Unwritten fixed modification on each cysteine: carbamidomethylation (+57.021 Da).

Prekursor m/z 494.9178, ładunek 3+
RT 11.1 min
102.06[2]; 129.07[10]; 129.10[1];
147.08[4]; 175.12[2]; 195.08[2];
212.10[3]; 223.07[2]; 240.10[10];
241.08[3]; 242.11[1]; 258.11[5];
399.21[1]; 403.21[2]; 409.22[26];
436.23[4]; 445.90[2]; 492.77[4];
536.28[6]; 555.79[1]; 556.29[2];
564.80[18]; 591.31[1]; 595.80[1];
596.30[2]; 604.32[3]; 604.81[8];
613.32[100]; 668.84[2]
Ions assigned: 175.12 y1 +R; 399.21 y3 +HS; 436.23 y7^2; 492.77 y8^2 +L; 536.28 y9^2 +S; 564.80 y10^2 +G; 613.32 y11^2 +P; 409.22 y11^3; 258.11 b2 +EQ; 555.79 y10-H2O^2; 556.29 y10-NH3^2; 604.32 y11-H2O^2; 604.81 y11-NH3^2; 668.84 y12-NH3^2; 240.10 b2-H2O; 241.08 b2-NH3; 102.06 a1; 242.11 internal-PGS
Potential peptides:
#1 EQPGSLSQTRHSR (firm, 99%)
Cleavages seen: 7 of 12
Measured neutral mass: 1481.732 Da
Stretches of unproven order: E1-Q2, S7-R10, H11-S12

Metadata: The sample: run type: standard. Dissociation method: HCD. Sample: chemically synthesised peptides.